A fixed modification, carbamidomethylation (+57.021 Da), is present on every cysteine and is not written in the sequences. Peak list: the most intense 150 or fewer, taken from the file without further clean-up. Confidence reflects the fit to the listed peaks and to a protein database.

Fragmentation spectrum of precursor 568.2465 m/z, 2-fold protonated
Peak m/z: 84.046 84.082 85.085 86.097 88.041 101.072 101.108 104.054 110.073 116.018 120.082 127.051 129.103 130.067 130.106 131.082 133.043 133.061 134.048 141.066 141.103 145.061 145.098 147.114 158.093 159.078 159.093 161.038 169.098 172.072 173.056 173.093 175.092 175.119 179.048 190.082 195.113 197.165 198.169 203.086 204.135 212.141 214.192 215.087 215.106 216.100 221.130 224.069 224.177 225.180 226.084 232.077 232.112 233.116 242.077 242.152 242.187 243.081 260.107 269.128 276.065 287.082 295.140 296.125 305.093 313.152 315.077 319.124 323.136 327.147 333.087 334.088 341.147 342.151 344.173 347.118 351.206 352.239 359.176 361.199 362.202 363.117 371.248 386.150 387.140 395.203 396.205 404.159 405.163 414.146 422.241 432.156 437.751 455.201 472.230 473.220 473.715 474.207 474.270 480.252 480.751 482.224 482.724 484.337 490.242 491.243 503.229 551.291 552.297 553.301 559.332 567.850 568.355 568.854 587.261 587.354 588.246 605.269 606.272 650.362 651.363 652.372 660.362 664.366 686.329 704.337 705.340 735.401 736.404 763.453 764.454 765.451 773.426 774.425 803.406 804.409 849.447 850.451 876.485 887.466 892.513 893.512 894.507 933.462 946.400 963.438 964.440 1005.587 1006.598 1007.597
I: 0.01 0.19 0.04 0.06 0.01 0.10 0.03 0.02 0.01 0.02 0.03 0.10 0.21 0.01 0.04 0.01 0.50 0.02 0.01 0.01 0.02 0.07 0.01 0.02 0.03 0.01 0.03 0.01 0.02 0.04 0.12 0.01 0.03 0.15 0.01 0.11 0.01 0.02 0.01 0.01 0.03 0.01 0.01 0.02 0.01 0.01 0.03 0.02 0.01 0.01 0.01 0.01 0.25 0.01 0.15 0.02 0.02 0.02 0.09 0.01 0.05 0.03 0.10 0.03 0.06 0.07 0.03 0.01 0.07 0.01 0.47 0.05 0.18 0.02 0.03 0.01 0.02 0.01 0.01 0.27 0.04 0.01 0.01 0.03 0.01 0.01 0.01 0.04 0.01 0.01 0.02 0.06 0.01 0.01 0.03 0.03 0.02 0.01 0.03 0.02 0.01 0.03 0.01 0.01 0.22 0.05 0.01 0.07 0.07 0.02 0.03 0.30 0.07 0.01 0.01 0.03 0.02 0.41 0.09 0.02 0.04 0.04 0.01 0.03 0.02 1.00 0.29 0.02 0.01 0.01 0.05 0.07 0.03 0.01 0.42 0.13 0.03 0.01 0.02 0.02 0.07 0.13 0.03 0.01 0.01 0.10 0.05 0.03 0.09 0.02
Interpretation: GDCVVDEWR (99%)
Elemental formula: C47H70N14O17S
Bond coverage: 7 of 8
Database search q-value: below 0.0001
Protein match: 2-oxoglutarate dehydrogenase E1 component (sucA, A0A6L9JM94)
Protein's organism: Photorhabdus laumondii
Stretches of unproven order: G1-D2
Peak assignments:
704.337 → y5
133.043 → imm. C(cam)
333.087 → b3
803.406 → y6
605.269 → y4
705.340 → y5 13C
361.199 → y2
232.112 → internal-CV-CO
490.242 → y3
175.119 → y1
804.409 → y6 13C
173.056 → b2
963.438 → y7
260.107 → internal-CV
606.272 → y4 13C
145.061 → a2
305.093 → a3
432.156 → b4
964.440 → y7 13C
334.088 → b3 13C
491.243 → y3 13C
276.065 → internal-DC
404.159 → a4
362.202 → y2 13C
158.093 → y1-NH3
159.093 → imm. W
315.077 → b3-H2O
344.173 → y2-NH3
482.224 → y7²⁺
473.220 → y3-NH3
472.230 → y3-H2O
686.329 → y5-H2O
588.246 → y4-NH3
233.116 → internal-CV-CO 13C
84.046 → imm. E-H2O
482.724 → y7²⁺ 13C
474.207 → internal-DCVV
134.048 → imm. C(cam) 13C
359.176 → internal-CVV
414.146 → b4-H2O
587.261 → y4-H2O
405.163 → a4 13C
88.041 → imm. D
215.106 → internal-VD
Probably co-isolated: ASQNALEAFGK, charge 2, m/z 568.29; its peaks: y1 147.114, b2 159.078, y2 204.135, y3 351.206, y4 422.241, y5 551.291, y6 664.366, y7 735.401, y8 849.447

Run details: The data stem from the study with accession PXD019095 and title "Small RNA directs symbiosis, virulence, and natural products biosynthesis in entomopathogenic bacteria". Source species: Photorhabdus laumondii. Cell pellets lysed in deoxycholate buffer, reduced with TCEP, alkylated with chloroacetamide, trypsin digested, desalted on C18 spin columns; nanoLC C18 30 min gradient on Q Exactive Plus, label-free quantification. Digestion was done with trypsin.